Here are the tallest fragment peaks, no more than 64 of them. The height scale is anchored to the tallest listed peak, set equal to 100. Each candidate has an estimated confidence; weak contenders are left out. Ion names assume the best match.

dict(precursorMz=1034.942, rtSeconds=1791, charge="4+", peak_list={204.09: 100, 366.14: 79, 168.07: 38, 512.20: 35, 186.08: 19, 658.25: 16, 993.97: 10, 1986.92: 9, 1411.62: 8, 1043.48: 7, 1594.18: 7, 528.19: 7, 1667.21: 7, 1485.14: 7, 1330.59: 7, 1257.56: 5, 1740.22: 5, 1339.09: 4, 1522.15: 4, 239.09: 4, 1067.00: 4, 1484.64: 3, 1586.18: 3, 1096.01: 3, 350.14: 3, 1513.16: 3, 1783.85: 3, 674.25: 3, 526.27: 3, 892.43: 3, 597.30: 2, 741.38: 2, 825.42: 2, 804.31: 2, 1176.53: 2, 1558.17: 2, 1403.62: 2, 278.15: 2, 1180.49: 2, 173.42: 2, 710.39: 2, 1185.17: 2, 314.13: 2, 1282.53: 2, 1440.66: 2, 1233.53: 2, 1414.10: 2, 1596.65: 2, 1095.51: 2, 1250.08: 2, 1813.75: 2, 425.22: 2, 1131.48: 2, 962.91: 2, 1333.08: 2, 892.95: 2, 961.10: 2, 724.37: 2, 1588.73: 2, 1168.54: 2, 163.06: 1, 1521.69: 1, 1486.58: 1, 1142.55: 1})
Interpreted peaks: 204.09 -> HexNAc oxonium | 366.14 -> HexHexNAc oxonium | 168.07 -> HexNAc-2H2O oxonium | 186.08 -> HexNAc-H2O oxonium | 993.97 -> Y1 2+ | 1986.92 -> Y1 | 1043.48 -> y9 | 528.19 -> Hex2HexNAc oxonium | 1257.56 -> Y4 2+ | 1096.01 -> Y2 2+ isotope | 1783.85 -> Y0 | 526.27 -> y4 | 892.43 -> Y0 2+ | 597.30 -> y5 | 741.38 -> b7 | 825.42 -> y7 | 1176.53 -> Y3 2+ | 278.15 -> y2 | 710.39 -> y6 | 1095.51 -> Y2 2+ | 425.22 -> y3 | 724.37 -> b7-NH3 | 1142.55 -> y10
Putative peptide: ALSQQNVSMDLATFMK plus an N-glycan near 2353 Da; its composition is open
Est. probability: 90%
Observed mass: 4135.739 Da

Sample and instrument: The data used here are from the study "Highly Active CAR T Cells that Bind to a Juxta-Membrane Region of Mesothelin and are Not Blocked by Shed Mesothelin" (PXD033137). This one is from Homo sapiens. Sample details: extract: anti-MSLN affinity-purified shed MSLN, trypsin digest; fraction: fraction 3. enzyme=trypsin. The instrument was Orbitrap Fusion.